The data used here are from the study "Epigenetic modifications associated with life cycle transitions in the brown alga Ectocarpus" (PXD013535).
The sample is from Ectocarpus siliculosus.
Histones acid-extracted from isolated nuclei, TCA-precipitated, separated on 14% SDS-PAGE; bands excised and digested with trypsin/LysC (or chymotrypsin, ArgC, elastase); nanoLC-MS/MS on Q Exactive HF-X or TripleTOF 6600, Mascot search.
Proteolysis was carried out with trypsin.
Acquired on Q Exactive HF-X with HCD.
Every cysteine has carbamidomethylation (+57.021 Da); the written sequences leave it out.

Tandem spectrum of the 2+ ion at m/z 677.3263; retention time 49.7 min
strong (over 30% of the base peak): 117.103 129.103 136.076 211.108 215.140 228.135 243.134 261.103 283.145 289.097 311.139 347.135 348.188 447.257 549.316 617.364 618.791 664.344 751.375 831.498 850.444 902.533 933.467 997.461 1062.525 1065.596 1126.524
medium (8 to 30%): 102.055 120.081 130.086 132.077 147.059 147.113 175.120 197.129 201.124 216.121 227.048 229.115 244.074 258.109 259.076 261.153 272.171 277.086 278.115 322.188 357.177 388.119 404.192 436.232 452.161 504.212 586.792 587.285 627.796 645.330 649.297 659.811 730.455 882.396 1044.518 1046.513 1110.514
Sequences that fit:
* VQEM(+15.99)VSDLNFR (firm)
Elemental formula: C57H92N16O20S | Monoisotopic mass: 1352.6395 Da | Precursor error: -1.0 ppm | Bond coverage: 10 of 10 | Protein match: Glycerol-3-phosphate dehydrogenase [NAD(+)] (GPD, D7FY39) | Protein's organism: Ectocarpus siliculosus | Precursor neutral mass: 1352.638 Da | Stretches of unproven order: none
Labelled peaks:
ion	m/z
y1	175.120
y2	322.188
y3	436.232
y4	549.316
y5	664.344
y6	751.375
y7	850.444
y9	1126.524
y10++	627.796
b2	228.135
b3	357.177
b4	504.212
y9-CH4SO	1062.525
y10-H2O++	618.791
b2-NH3	211.108
parent-CH4SO++	645.330
imm(E)	102.055
imm(F)	120.081